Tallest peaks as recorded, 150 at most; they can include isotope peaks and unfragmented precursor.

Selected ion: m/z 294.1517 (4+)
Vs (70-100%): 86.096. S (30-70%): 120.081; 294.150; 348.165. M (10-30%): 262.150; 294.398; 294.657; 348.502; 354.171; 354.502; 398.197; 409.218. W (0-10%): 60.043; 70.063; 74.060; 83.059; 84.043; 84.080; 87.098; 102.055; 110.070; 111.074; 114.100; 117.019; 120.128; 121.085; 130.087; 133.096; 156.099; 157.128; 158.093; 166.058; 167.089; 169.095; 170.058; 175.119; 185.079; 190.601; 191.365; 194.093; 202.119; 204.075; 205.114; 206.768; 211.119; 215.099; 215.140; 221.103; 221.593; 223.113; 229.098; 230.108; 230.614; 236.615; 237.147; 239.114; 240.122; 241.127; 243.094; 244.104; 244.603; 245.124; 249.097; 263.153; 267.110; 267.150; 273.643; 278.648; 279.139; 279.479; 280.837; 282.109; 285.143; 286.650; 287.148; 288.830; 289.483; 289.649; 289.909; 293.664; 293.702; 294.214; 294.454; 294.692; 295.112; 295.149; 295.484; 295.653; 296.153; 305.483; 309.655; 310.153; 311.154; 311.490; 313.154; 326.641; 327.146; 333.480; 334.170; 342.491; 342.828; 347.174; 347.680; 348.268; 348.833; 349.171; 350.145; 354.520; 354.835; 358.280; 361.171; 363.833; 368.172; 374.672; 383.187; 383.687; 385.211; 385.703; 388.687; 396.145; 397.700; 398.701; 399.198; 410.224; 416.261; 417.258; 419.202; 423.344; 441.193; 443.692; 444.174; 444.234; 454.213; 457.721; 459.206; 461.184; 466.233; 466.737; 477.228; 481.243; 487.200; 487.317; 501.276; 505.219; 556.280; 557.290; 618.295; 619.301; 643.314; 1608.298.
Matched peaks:
y1 +R	175.119
y2 +S	262.150
y3 +F	409.218
y3(2+)	205.114
y4 +F	556.280
y4(2+)	278.648
y5(2+) +H	347.174
y6(2+) +T	397.700
y7(2+) +H	466.233
y8(3+) +E	354.171
b3(2+) +LEH	190.601
b4 +T	481.243
b5 +H	618.295
b5(2+)	309.655
b5(3+)	206.768
b6(2+) +F	383.187
y1-NH3	158.093
y2-NH3	245.124
y6-H2O(2+)	388.687
y7-NH3(2+)	457.721
a2	215.140
parent-H2O(4+)	289.649
parent(4+)	294.150
int(HT-CO)	211.119
int(HT-H2O)	221.103
int(HT)	239.114
int(EH-H2O)	249.097
int(EH)	267.110
imm S	60.043
imm T	74.060
imm E-H2O	84.043
imm L/I	86.096
imm E	102.055
imm H	110.070
imm F	120.081
imm L/I isotope	87.098
imm H isotope	111.074
imm F isotope	121.085
y2 isotope	263.153
parent(4+) isotope	294.398
y8(3+) isotope	354.502
y8(3+) 2nd isotope	354.835
b6(2+) isotope	383.687
y3 isotope	410.224
y7(2+) isotope	466.737
b5 isotope	619.301
Top hit: LEHTHFFSR, probability 0.99
Modifications: none | Chemical formula: C54H76N16O14 | Calculated mass: 1172.5727 Da | Error: +4.3 ppm | Backbone bonds with an ion: 8 of 8 | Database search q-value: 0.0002 | Stretches of unproven order: none

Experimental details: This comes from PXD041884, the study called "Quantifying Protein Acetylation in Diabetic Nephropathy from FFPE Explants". The sample was prepared from Homo sapiens. Sample details: material: kidney explant tissue (formalin-fixed paraffin-embedded); clinical group: non-diabetic control. Digestion protease: trypsin. The instrument was 6550 iFunnel Q-TOF LC/MS, and the fragmentation method was CID.